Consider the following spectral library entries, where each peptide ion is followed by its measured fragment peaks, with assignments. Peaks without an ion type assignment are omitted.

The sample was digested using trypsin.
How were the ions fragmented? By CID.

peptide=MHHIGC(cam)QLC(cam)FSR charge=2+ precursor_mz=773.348
	104.053 3% <Imm-M>
	110.071 17% <Imm-H>
	175.119 6% <y1>
	262.151 2% <y2>
	269.107 55% <b2>
	275.125 4% <int(HH)>
	388.158 11% <b3-H2O>
	392.195 3% <y3-NH3>
	406.169 39% <b3>
	519.249 15% <b4>
	569.252 4% <y4>
	576.270 2% <b5>
	639.299 100% <y10²⁺>
	682.341 2% <y5>
	699.308 3% <y11-NH3²⁺>
	707.826 12% <y11²⁺>
	764.340 5% <p-H2O²⁺>
	764.838 9% <p-NH3²⁺>
	810.393 4% <y6>
	977.444 4% <b8>
	1027.445 39% <y8>
	1140.531 14% <y9>
	1277.583 15% <y10>
P(correct): 99%